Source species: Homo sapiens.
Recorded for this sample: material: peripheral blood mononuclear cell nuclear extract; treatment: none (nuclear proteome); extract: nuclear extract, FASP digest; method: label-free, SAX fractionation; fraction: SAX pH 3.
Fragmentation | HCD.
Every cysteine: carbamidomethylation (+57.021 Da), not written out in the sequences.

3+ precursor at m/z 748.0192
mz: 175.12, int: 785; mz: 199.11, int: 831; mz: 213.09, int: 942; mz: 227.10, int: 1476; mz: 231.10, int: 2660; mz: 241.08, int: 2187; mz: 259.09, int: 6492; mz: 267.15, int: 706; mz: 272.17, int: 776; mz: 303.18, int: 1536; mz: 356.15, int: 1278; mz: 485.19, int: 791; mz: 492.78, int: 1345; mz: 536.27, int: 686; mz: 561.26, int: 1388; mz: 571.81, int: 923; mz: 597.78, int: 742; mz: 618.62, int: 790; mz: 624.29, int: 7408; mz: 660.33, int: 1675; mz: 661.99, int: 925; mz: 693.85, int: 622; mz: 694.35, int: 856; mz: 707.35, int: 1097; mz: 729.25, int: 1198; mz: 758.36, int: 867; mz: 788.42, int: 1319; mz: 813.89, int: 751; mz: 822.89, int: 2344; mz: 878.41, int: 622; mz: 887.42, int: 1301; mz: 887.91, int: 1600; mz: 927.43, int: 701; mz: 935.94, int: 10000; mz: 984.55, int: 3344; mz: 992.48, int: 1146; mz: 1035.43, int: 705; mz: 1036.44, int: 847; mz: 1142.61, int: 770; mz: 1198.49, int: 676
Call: EELPEEEEDSAPVKVEEQR [high, 99%]
Modifications: none
Molecular formula: C93H148N24O40
Calculated mass: 2241.0285 Da
Precursor mass error: +3.3 ppm
Intensity explained: 82%
Backbone bonds with an ion: 12 of 18
From protein: Src kinase-associated phosphoprotein 2 (SKAP2, O75563)
Residues: 262-280
Organism: Homo sapiens
Order not shown by the fragments: P4-E5, E8-D9, S10-A11, P12-V13
Assignments: 175.12: y1 | 199.11: PE-CO internal | 227.10: PE internal | 231.10: a2 | 241.08: b2-H2O | 259.09: b2 | 303.18: y2 | 356.15: PEE internal | 485.19: PEEE internal | 492.78: y8²⁺ | 561.26: y4 | 571.81: y10²⁺ | 624.29: y16³⁺ | 660.33: y5 | 661.99: y17³⁺ | 693.85: y12²⁺ | 694.35: y12²⁺ M+1 | 758.36: y13²⁺ | 788.42: y6 | 813.89: y14-H2O²⁺ | 822.89: y14²⁺ | 878.41: y15-H2O²⁺ | 927.43: y16-NH3²⁺ | 935.94: y16²⁺ | 984.55: y8 | 992.48: y17²⁺ | 1142.61: y10